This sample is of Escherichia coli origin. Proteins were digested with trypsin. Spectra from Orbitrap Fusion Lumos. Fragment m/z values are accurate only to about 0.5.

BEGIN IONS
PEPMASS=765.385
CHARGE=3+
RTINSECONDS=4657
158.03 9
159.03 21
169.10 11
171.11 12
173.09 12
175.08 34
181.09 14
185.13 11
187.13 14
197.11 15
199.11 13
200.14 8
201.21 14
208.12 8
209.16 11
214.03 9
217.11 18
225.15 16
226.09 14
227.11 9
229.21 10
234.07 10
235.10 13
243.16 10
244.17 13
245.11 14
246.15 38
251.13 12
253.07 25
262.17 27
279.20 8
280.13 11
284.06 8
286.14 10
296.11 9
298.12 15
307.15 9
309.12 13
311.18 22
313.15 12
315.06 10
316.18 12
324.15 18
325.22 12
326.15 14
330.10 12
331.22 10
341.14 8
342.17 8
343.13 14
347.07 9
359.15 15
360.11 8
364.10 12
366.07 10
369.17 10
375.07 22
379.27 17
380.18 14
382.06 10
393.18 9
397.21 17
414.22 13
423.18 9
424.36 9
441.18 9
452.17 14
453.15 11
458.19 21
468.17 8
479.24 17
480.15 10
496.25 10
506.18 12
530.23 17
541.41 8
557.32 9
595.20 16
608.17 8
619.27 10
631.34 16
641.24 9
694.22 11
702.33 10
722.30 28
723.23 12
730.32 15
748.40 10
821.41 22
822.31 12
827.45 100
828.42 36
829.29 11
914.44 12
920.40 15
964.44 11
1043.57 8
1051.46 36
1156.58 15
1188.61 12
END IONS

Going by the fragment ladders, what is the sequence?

The 3+ precursor at m/z 765.385 corresponds to a neutral mass of 2293.133 Da.

y ladder, read from the C-terminal end, beginning with water plus a proton (19.018):
y1 175.08: +156.06 = R
y ion 530.23: +355.15 = residues left unassigned
y ion 631.34: +101.11 = T
y ion 730.32: +98.98 = V
y ion 827.45: +97.13 = P
y ion 964.44: +136.99 = H
y ion 1051.46: +87.02 = S
y ion 1188.61: +137.15 = H
Beyond the last y ion, up to the whole peptide (MH+): 1105.53 = residues left unassigned

The b ions, taken from the N-terminus, build up from a proton (1.007):
b ion 364.10: +363.09 = residues left unassigned
b ion 479.24: +115.14 = D
b ion 608.17: +128.93 = E
b ion 722.30: +114.13 = N
b ion 821.41: +99.11 = V
b ion 920.40: +98.99 = V

From b 920.40, y 1188.61 and the neutral mass: 186.14 = W

The steps fix [363.09 Da]DENVVWHSHPVT[355.15 Da]R, where a mass stands for residues that they leave open.

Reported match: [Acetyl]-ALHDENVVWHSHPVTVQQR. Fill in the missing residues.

The gap of 363.09 is [Acetyl]-ALH, calculated 363.191.
The gap of 355.15 is VQQ, calculated 355.186.
Its calculated mass is 2293.135 Da, and the precursor gives 2293.133.

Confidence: 99%
Annotated peaks: 175.08: y1+, 530.23: y4+, 631.34: y5+, 730.32: y6+, 827.45: y7+, 964.44: y8+, 1051.46: y9+, 1188.61: y10+, 364.10: b3+, 479.24: b4+, 608.17: b5+, 722.30: b6+, 821.41: b7+, 920.40: b8+, 158.03: y1-NH3+, 286.14: y2-NH3+, 209.16: b2-H2O+, 199.11: a2+, 414.22: y3-NH3+ or y7++, 159.03: Imm-W, 723.23: b6+ 13C, 822.31: b7+ 13C, 828.42: y7+ 13C